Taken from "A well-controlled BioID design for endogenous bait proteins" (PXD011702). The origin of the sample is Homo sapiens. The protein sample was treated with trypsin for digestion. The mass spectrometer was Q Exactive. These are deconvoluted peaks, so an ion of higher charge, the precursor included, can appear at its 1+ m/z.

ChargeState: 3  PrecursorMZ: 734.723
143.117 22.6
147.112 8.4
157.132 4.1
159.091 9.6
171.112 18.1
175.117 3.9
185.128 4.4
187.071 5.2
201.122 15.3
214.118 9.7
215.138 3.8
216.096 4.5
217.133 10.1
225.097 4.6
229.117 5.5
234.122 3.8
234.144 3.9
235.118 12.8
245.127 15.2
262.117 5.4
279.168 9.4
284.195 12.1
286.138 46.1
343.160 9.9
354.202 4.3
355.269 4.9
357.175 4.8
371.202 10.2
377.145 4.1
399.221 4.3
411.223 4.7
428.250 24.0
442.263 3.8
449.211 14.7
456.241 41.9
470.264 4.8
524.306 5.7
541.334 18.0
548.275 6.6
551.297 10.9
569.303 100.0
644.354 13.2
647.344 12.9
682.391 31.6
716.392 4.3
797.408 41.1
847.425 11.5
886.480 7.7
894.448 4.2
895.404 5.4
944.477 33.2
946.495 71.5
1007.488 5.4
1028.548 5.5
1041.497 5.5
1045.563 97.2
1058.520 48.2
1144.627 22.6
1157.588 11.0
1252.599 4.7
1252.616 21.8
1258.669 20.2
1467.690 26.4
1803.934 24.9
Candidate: GLDIPHVDVVVNFDIPTHSK
How sure: 0.99
Modified residues: none; Explained intensity: 69%; Cleavages seen: 14 of 19; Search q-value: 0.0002; Protein: Probable ATP-dependent RNA helicase DDX47 (DDX47, Q9H0S4); Observed mass: 2201.147 Da; Residues the ladder does not order: G1-L2, P5-D8, P16-T17
Peak assignments: 143.12 a2+, 147.11 y1+, 171.11 b2+, 201.12 int(LD-CO), 214.12 int(VN), 225.10 int(HS), 229.12 int(LD), 234.12 int(NF-CO), 234.14 y2+, 235.12 int(PH), 262.12 int(NF), 286.14 b3+, 371.20 y3+, 377.15 int(NFD), 399.22 b4+, 449.21 int(PHVD), 569.30 y5+, 647.34 int(PHVDVV), 682.39 y6+, 797.41 y7+, 847.43 b8+, 944.48 y8+, 946.50 b9+, 1041.50 y9-NH3+, 1045.56 b10+, 1058.52 y9+, 1144.63 b11+, 1157.59 y10+, 1258.67 b12+, 1803.93 y16+